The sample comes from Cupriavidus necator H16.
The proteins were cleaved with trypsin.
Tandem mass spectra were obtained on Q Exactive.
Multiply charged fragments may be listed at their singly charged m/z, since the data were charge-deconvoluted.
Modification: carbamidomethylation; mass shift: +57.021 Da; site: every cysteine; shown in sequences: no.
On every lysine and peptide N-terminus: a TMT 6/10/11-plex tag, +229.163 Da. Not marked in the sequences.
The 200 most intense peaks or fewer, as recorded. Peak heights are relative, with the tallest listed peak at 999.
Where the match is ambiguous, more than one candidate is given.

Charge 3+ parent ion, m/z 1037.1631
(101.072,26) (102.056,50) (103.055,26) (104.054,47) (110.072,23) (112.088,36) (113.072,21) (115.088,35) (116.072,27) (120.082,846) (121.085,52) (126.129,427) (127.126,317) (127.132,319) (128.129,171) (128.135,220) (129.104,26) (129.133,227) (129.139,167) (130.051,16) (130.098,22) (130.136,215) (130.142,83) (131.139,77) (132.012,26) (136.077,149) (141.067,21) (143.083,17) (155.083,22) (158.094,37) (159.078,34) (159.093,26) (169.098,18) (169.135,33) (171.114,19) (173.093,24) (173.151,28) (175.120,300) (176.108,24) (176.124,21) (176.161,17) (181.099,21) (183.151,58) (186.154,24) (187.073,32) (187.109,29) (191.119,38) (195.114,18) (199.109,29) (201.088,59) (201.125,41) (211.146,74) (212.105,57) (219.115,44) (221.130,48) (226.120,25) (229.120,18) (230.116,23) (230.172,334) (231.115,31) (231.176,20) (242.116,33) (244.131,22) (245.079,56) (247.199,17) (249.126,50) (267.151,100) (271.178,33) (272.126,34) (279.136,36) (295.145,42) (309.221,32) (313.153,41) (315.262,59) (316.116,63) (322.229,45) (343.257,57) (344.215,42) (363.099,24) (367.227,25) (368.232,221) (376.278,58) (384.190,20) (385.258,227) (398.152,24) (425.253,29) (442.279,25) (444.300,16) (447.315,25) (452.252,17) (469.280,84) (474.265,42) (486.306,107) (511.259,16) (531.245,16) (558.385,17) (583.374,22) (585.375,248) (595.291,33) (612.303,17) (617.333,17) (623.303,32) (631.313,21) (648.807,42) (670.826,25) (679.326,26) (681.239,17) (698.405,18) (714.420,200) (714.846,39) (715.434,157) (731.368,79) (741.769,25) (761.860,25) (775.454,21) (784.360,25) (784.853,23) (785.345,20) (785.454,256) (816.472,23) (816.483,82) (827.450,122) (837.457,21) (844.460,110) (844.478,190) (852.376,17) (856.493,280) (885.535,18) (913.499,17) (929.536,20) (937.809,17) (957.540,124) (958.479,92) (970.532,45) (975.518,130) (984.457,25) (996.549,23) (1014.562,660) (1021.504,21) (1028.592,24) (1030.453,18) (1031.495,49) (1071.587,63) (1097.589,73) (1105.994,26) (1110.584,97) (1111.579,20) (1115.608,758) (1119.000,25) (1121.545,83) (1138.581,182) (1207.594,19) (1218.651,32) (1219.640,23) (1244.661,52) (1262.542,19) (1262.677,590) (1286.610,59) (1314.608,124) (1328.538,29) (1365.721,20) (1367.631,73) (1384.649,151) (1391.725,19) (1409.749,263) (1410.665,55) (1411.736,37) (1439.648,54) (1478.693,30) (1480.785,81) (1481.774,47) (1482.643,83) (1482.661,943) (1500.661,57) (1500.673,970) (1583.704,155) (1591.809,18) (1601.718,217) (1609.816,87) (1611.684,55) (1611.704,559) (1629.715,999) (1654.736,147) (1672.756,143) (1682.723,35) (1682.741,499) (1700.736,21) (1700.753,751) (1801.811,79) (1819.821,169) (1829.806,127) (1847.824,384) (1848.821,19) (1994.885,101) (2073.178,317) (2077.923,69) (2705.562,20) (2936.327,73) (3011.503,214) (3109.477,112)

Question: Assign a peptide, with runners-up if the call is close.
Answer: ITRDEM[Oxidation]YCADEAFFTGTAAEVTPIR
How sure: high
Other candidates: none

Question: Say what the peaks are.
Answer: 102.056 (immonium E), 104.054 (immonium M), 112.088 (immonium R-NH3), 115.088 (internal-AA-CO), 120.082 (immonium F), 121.085 (immonium F M+1), 126.129 (reporter), 127.126 (reporter), 127.132 (reporter), 128.129 (reporter), 128.135 (reporter), 129.133 (reporter), 129.139 (reporter), 130.136 (reporter), 130.142 (reporter), 131.139 (reporter), 136.077 (immonium Y), 141.067 (internal-TG-H2O), 143.083 (internal-AA), 155.083 (internal-TA-H2O), 158.094 (y1-NH3), 159.078 (internal-TG), 171.114 (internal-TP-CO), 173.093 (internal-TA), 175.120 (y1), 176.124 (y1 M+1), 181.099 (internal-TP-H2O), 183.151 (internal-PI-CO), 187.073 (internal-AD), 191.119 (internal-AF-CO), 199.109 (internal-TP), 201.088 (internal-EA), 201.125 (internal-VT), 211.146 (internal-PI), 212.105 (internal-GTA-H2O), 219.115 (internal-AF), 221.130 (internal-FT-CO), 226.120 (internal-TAA-H2O), 229.120 (internal-EV), 230.116 (internal-GTA), 230.172 (whole tag), 231.115 (internal-FT-H2O), 231.176 (whole tag M+1), 244.131 (internal-TAA), 245.079 (internal-DE), 249.126 (internal-FT), 267.151 (internal-FF-CO), 271.178 (y2-NH3), 272.126 (internal-AAE), 295.145 (internal-FF), 315.262 (a1), 316.116 (internal-ADE), 343.257 (b1), 368.232 (y3-NH3), 385.258 (y3), 444.300 (b2), 469.280 (y4-NH3), 486.306 (y4), 583.374 (b3-NH3), 585.375 (y5), 648.807 (b8-H2O++), 698.405 (b4-NH3), 714.420 (y6), 715.434 (b4), 785.454 (y7), 816.483 (a5), 827.450 (b5-NH3), 844.478 (b5), 856.493 (y8), 957.540 (y9), 996.549 (y10-H2O), 1014.562 (y10), 1031.495 (parent-NH3+++), 1115.608 (y11), 1119.000 (b17-NH3++), 1244.661 (y12-H2O), 1262.677 (y12), 1286.610 (a8), 1314.608 (b8), 1367.631 (b9-H2O), 1409.749 (y13), 1480.785 (y14), 1482.661 (b10-H2O), 1500.661 (b10), 1591.809 (y15-H2O), 1601.718 (a11), 1609.816 (y15), 1611.704 (b11-H2O), 1629.715 (b11), 1672.756 (a12), 1682.741 (b12-H2O), 1700.753 (b12), 1819.821 (a13), 1829.806 (b13-H2O), 1847.824 (b13), 1848.821 (b13 M+1), 1994.885 (b14), 2077.923 (b15-H2O), 3109.477 (parent)

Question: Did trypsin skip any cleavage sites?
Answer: Missed cleavage count: 1; located after R3.

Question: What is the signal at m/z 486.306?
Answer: The annotation at m/z 486.306 is y4, which stands for the last 4 residues (TPIR), charge 1+.

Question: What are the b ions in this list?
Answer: b1, b2, b4, b5, b8, b10, b11, b12, b13 and b14.

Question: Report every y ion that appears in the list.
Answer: y1, y3, y4, y5, y6, y7, y8, y9, y10, y11, y12, y13, y14 and y15.